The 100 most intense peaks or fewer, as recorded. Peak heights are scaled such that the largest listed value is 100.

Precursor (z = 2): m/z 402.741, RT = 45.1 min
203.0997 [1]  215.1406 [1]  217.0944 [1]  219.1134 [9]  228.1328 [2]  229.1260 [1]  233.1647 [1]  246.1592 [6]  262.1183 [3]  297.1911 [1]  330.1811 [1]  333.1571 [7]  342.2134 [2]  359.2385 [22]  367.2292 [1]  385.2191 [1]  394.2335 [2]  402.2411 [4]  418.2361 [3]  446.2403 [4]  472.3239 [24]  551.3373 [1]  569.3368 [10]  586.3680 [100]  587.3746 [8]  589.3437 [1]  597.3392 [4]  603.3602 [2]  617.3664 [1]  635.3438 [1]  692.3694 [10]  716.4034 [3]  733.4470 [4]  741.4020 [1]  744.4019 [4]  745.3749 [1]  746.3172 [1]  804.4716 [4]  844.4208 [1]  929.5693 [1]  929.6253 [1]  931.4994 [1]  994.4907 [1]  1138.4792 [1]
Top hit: AFNIIAR
Confidence: confident, 99%
Close rivals: none
Formula: C37H61N11O9
Matched intensity: 82%
Bond coverage: 5 of 6
Precursor neutral mass: 803.467 Da
Order not fixed by the main ion series: A6-R7
Fragment matches: b2+ at 219.1134 | internal-NI at 228.1328 | y2-NH3+ at 229.1260 | y2+ at 246.1592 | internal-FN at 262.1183 | b3+ at 333.1571 | y3-NH3+ at 342.2134 | y3+ at 359.2385 | precursor-NH3++ at 394.2335 | b4+ at 446.2403 | y4+ at 472.3239 | y5-NH3+ at 569.3368 | y5+ at 586.3680 | y5+ 13C at 587.3746 | y6-NH3+ at 716.4034 | y6+ at 733.4470 | precursor+ at 804.4716

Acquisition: organism=Oncorhynchus mykiss. Recorded for this sample: material: posterior intestinal mucosa; treatment: Yersinia ruckeri biotype 1 (CSF007-82) bath exposure; time: 3 days post exposure; extract: FASP tryptic digest. For digestion, trypsin was used. Recorded on TripleTOF 5600.